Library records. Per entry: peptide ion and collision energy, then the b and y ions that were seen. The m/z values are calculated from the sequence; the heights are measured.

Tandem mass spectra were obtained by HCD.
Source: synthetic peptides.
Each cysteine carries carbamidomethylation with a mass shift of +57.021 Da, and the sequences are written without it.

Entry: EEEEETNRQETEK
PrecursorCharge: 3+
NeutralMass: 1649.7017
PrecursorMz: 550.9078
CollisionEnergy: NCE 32
msms:
- [147.113, 20, "y(1)"]
- [259.092, 21, "b(2)"]
- [276.155, 7, "y(2)"]
- [377.203, 14, "y(3)"]
- [395.706, 7, "y(6)^2+"]
- [452.728, 21, "y(7)^2+"]
- [503.252, 65, "y(8)^2+"]
- [506.246, 3, "y(4)"]
- [567.773, 86, "y(9)^2+"]
- [632.294, 94, "y(10)^2+"]
- [634.304, 4, "y(5)"]
- [696.815, 100, "y(11)^2+"]
- [761.337, 10, "y(12)^2+"]

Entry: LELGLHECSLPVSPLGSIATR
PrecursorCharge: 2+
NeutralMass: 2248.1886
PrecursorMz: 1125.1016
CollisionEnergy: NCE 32
msms:
- [175.119, 8, "y(1)"]
- [243.134, 6, "b(2)"]
- [276.167, 3, "y(2)"]
- [347.204, 6, "y(3)"]
- [356.218, 1, "b(3)"]
- [413.239, 8, "b(4)"]
- [460.288, 3, "y(4)"]
- [526.324, 3, "b(5)"]
- [547.320, 3, "y(5)"]
- [604.341, 7, "y(6)"]
- [663.382, 22, "b(6)"]
- [717.425, 2, "y(7)"]
- [792.425, 18, "b(7)"]
- [814.478, 23, "y(8)"]
- [862.443, 23, "y(16)^2+"]
- [901.510, 24, "y(9)"]
- [918.985, 2, "y(17)^2+"]
- [947.496, 6, "y(18)^2+"]
- [952.456, 9, "b(8)"]
- [1000.579, 4, "y(10)"]
- [1004.038, 11, "y(19)^2+"]
- [1039.488, 11, "b(9)"]
- [1068.560, 2, "y(20)^2+"]
- [1097.631, 100, "y(11)"]
- [1152.572, 20, "b(10)"]
- [1210.715, 11, "y(12)"]
- [1249.625, 1, "b(11)"]
- [1297.747, 14, "y(13)"]
- [1348.693, 5, "b(12)"]
- [1435.725, 3, "b(13)"]
- [1457.778, 24, "y(14)"]
- [1586.821, 19, "y(15)"]
- [1645.862, 1, "b(15)"]
- [1723.880, 8, "y(16)"]

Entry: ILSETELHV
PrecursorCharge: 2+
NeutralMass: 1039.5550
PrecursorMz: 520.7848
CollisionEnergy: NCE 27
msms:
- [118.086, 1, "y(1)"]
- [227.175, 27, "b(2)"]
- [255.145, 10, "y(2)"]
- [314.207, 3, "b(3)"]
- [368.229, 3, "y(3)"]
- [464.243, 3, "y(8)^2+"]
- [598.320, 9, "y(5)"]
- [727.362, 6, "y(6)"]
- [814.394, 100, "y(7)"]
- [927.478, 19, "y(8)"]

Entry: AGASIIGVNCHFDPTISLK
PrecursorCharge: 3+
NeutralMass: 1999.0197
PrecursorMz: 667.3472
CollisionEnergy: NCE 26
msms:
- [129.066, 7, "b(2)"]
- [147.113, 5, "y(1)"]
- [200.103, 6, "b(3)"]
- [287.135, 8, "b(4)"]
- [347.229, 6, "y(3)"]
- [400.219, 8, "b(5)"]
- [513.303, 1, "b(6)"]
- [609.303, 2, "y(10)^2+"]
- [658.413, 16, "y(6)"]
- [666.324, 14, "y(11)^2+"]
- [715.858, 12, "y(12)^2+"]
- [744.369, 90, "y(13)^2+"]
- [773.440, 1, "y(7)"]
- [800.911, 100, "y(14)^2+"]
- [857.453, 22, "y(15)^2+"]
- [900.969, 27, "y(16)^2+"]
- [920.509, 6, "y(8)"]
- [936.488, 5, "y(17)^2+"]
- [964.999, 2, "y(18)^2+"]
- [1057.568, 4, "y(9)"]
- [1331.641, 2, "y(11)"]

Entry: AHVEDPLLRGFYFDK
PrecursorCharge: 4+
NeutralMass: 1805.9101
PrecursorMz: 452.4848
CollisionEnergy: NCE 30
msms:
- [147.113, 28, "y(1)"]
- [209.103, 46, "b(2)"]
- [262.140, 21, "y(2)"]
- [276.624, 3, "b(5)^2+"]
- [308.172, 29, "b(3)"]
- [409.208, 15, "y(3)"]
- [419.233, 13, "y(10)^3+"]
- [437.214, 20, "b(4)"]
- [466.735, 4, "y(7)^2+"]
- [523.277, 100, "y(8)^2+"]
- [552.241, 60, "b(5)"]
- [572.271, 4, "y(4)"]
- [579.819, 38, "y(9)^2+"]
- [618.330, 3, "b(11)^2+"]
- [628.345, 22, "y(10)^2+"]
- [649.294, 21, "b(6)"]
- [776.361, 4, "y(6)"]

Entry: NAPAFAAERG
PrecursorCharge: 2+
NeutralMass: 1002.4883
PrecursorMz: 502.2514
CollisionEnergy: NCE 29
msms:
- [186.087, 14, "b(2)"]
- [232.140, 2, "y(2)"]
- [283.140, 4, "b(3)"]
- [325.666, 2, "y(6)^2+"]
- [354.177, 1, "b(4)"]
- [361.183, 2, "y(3)"]
- [409.711, 100, "y(8)^2+"]
- [432.220, 9, "y(4)"]
- [445.230, 4, "y(9)^2+"]
- [503.257, 16, "y(5)"]
- [650.326, 35, "y(6)"]
- [721.363, 19, "y(7)"]
- [818.416, 52, "y(8)"]

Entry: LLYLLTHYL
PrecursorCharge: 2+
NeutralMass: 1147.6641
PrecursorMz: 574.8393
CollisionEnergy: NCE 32
msms:
- [132.102, 85, "y(1)"]
- [227.175, 90, "b(2)"]
- [509.292, 21, "b(8)^2+"]
- [646.356, 35, "y(5)"]
- [759.440, 25, "y(6)"]
- [922.503, 100, "y(7)"]
- [1017.577, 37, "b(8)"]
- [1035.587, 21, "y(8)"]